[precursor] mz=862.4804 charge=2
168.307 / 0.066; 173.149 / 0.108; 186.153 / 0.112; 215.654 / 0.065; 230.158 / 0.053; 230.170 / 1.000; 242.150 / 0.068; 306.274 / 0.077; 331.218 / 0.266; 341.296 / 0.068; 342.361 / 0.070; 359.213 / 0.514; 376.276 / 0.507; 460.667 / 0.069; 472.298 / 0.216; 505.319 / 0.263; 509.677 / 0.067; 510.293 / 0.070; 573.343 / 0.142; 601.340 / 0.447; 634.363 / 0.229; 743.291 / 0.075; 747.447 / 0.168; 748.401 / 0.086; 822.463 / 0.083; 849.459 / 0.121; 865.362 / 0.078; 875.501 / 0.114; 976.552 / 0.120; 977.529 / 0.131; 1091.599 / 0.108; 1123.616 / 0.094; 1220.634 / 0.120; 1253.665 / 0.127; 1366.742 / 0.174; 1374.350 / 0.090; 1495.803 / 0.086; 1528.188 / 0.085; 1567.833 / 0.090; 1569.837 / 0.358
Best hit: (tmt)-ELEFTQLEEK(tmt) - near certain, 99%
PTMs: a TMT 6/10/11-plex tag on the N-terminus and a TMT 6/10/11-plex tag on K10
Precursor mass error: +1.0 ppm
Matched intensity: 66%
Bond coverage: 9 of 9
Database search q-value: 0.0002
Annotated peaks: tag ion = 230.170, b1 = 359.213, y1 = 376.276, b3 = 601.340, a1 = 331.218, y2 = 505.319, y3 = 634.363, b2 = 472.298, y4 = 747.447, a3 = 573.343, b6 = 977.529, b5 = 849.459, y6 = 976.552, y5 = 875.501, y7 = 1123.616, b4 = 748.401, int. QL = 242.150

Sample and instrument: Sample from Canis lupus familiaris. The sample: strain: MDCK-II. Digestion of the proteins employed trypsin. MS/MS acquired on Orbitrap Fusion Lumos.